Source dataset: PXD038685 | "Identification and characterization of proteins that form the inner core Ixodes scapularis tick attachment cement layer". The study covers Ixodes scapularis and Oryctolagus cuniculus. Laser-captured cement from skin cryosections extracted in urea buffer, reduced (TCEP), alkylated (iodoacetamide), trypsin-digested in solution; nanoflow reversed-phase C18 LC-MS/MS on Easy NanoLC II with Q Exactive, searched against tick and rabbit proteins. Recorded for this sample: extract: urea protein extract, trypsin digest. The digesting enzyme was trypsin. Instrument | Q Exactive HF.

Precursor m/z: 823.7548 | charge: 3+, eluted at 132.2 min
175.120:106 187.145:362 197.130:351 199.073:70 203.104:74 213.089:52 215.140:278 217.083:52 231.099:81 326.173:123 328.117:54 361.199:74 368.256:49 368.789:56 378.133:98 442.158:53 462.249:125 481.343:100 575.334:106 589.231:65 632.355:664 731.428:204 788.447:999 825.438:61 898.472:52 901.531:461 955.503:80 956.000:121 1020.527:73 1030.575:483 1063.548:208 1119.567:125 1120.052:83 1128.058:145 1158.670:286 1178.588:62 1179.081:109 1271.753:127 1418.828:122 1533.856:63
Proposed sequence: LTESENFDDFLKELGVGLTWR, probability 99%
Molecular formula: C112H169N27O36 | Theoretical neutral mass: 2468.2224 Da | Cleavages seen: 18 of 20
Fragment annotation:
| m/z | ion |
|---|---|
| 175.120 | y1 |
| 187.145 | a2 |
| 197.130 | b2-H2O |
| 199.073 | internal ES-H2O |
| 203.104 | internal TE-CO |
| 213.089 | internal TE-H2O |
| 215.140 | b2 |
| 217.083 | internal ES |
| 231.099 | internal TE |
| 326.173 | b3-H2O |
| 361.199 | y2 |
| 378.133 | internal FDD |
| 462.249 | y3 |
| 575.334 | y4 |
| 632.355 | y5 |
| 731.428 | y6 |
| 788.447 | y7 |
| 898.472 | y15 2+ |
| 901.531 | y8 |
| 955.503 | y16 2+ |
| 956.000 | y16 2+ 13C |
| 1030.575 | y9 |
| 1063.548 | y18 2+ |
| 1128.058 | y19 2+ |
| 1158.670 | y10 |
| 1178.588 | y20 2+ |
| 1179.081 | y20 2+ 13C |
| 1271.753 | y11 |
| 1418.828 | y12 |
| 1533.856 | y13 |